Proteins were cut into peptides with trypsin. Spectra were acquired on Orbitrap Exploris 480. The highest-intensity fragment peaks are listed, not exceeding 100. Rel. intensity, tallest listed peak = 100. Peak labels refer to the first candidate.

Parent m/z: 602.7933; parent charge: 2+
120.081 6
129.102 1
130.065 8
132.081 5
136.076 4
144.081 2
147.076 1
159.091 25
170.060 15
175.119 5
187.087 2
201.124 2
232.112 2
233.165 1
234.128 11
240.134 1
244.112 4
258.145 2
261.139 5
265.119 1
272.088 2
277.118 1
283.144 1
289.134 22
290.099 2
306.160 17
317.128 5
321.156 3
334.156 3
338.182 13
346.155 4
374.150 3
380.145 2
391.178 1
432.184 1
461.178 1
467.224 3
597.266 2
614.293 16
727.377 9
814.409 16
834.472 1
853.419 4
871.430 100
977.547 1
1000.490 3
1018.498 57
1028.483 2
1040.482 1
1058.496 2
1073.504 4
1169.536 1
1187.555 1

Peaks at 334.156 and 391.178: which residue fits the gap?
The gap equals 57.022 and corresponds to glycine (G), which has a residue mass of 57.021.

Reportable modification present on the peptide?
The answer is no.

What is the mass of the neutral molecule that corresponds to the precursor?
In daltons, 1203.572, from (m/z − 1.00728) × 2.

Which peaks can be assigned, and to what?
y1 +R: 175.119
y2 +Y: 338.182
y3 +E: 467.224
y4 +F: 614.293
y5 +I: 727.377
y6 +S: 814.409
y7 +G: 871.430
y8 +F: 1018.498
b2 +WF: 334.156
b3 +G: 391.178
y2-NH3: 321.156
y4-NH3: 597.266
y7-H2O: 853.419
y8-H2O: 1000.490
a2: 306.160
internal SI: 201.124
internal GSI-H2O: 240.134
internal GSI: 258.145
internal FE: 277.118
imm(F): 120.081
imm(Y): 136.076
imm(W): 159.091

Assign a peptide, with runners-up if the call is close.
WFGSIFEYR, probability 0.99

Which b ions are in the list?
b2 and b3.

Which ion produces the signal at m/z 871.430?
Identity of m/z 871.430: y7 - the last 7 residues (GSIFEYR), charge 1+.

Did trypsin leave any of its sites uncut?
None present.